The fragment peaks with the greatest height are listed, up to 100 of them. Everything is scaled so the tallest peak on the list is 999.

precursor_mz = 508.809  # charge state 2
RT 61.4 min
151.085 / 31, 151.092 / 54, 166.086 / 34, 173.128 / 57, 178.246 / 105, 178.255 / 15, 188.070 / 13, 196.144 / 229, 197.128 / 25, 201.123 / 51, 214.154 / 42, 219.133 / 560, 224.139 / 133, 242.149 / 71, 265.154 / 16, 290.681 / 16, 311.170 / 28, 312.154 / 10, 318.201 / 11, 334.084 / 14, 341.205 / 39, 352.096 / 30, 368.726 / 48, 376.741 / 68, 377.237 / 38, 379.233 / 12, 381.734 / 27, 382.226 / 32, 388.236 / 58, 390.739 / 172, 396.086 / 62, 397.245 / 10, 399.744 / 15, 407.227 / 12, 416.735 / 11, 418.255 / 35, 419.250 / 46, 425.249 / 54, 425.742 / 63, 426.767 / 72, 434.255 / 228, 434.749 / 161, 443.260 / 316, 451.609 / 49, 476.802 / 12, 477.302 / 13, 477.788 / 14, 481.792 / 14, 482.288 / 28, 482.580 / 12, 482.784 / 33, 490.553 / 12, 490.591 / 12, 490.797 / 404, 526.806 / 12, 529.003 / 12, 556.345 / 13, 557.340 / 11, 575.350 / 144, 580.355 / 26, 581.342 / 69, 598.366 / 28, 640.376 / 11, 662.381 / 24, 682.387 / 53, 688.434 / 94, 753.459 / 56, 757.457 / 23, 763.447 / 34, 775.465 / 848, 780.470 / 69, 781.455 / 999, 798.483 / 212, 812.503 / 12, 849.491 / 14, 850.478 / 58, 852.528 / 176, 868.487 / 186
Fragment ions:
219.133 → y2
318.201 → y3
419.250 → y4
575.350 → y5
688.434 → y6
775.465 → y7
388.236 → y7++
242.149 → b2
598.366 → b5
798.483 → b7
399.744 → b7++
443.260 → b8++
201.123 → y2-H2O
557.340 → y5-H2O
757.457 → y7-H2O
379.233 → y7-H2O++
224.139 → b2-H2O
311.170 → b3-H2O
312.154 → b3-NH3
580.355 → b5-H2O
581.342 → b5-NH3
290.681 → b5-H2O++
682.387 → b6-NH3
341.205 → b6-H2O++
780.470 → b7-H2O
781.455 → b7-NH3
390.739 → b7-H2O++
868.487 → b8-NH3
434.255 → b8-H2O++
434.749 → b8-NH3++
214.154 → a2
Call: QLSLRTVSL - almost certain
Mods: none
Molecular formula: C44H81N13O14
Intensity explained: 69%
Cleavages seen: 7 of 8
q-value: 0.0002
From protein: Nucleophosmin (NPM1, P06748)
Species: Homo sapiens
Observed mass: 1015.603 Da

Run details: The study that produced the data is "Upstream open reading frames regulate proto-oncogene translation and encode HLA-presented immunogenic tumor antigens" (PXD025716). Sample organism: Homo sapiens. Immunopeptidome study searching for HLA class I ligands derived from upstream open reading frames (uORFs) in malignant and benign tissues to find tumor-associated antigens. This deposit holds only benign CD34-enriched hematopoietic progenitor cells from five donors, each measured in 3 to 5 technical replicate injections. Experimental condition: material: CD34-enriched hematopoietic progenitor cells from mobilized blood; clinical group: benign (no hematological malignancy); extract: HLA class I peptides (W6/32 immunoaffinity); method: nano-LC-MS/MS, Orbitrap Fusion Lumos, CID, positive. Was there a digestion step? No, the peptides were measured without protease treatment. MS2 fragmentation method: CID.